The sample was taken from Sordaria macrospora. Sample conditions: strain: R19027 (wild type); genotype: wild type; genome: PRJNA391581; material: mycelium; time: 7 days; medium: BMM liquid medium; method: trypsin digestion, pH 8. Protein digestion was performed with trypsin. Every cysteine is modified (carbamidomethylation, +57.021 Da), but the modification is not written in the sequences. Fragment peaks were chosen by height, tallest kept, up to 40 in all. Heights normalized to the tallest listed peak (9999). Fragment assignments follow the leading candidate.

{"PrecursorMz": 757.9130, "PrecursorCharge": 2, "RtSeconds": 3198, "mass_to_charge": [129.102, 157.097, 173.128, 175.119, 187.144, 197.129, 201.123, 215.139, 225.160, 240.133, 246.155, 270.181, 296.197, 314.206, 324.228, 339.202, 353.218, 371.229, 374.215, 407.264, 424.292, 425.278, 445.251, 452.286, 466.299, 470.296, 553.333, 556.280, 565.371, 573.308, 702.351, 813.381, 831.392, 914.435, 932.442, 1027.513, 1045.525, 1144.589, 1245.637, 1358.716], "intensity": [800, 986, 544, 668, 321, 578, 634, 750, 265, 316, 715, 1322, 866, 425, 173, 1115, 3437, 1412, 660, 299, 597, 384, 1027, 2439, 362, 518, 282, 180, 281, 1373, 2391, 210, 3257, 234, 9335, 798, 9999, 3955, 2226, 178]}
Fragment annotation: 175.119 y1 +R, 246.155 y2 +A, 374.215 y3 +Q, 445.251 y4 +A, 573.308 y5 +Q, 702.351 y6 +E, 831.392 y7 +E, 932.442 y8 +T, 1045.525 y9 +L, 1144.589 y10 +V, 1245.637 y11 +T, 1358.716 y12 +L, 157.097 b2 +GV, 270.181 b3 +L, 371.229 b4 +T, 470.296 b5 +V, 556.280 y5-NH3, 813.381 y7-H2O, 914.435 y8-H2O, 1027.513 y9-H2O, 353.218 b4-H2O, 452.286 b5-H2O, 565.371 b6-H2O, 129.102 a2, 173.128 internal TV-CO, 187.144 internal LT-CO, 197.129 internal LT-H2O, 201.123 internal TV, 215.139 internal LT, 296.197 internal VLT-H2O, 314.206 internal VLT
Call: GVLTVLTEEQAQAR 99%
PTMs: none
Elemental formula: C64H111N19O23
Mass error: +0.9 ppm
Backbone bonds with an ion: 12 of 13
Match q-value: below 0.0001
Protein's organism: Sordaria macrospora
Neutral mass: 1513.811 Da
Residues whose order the peaks leave open: G1-V2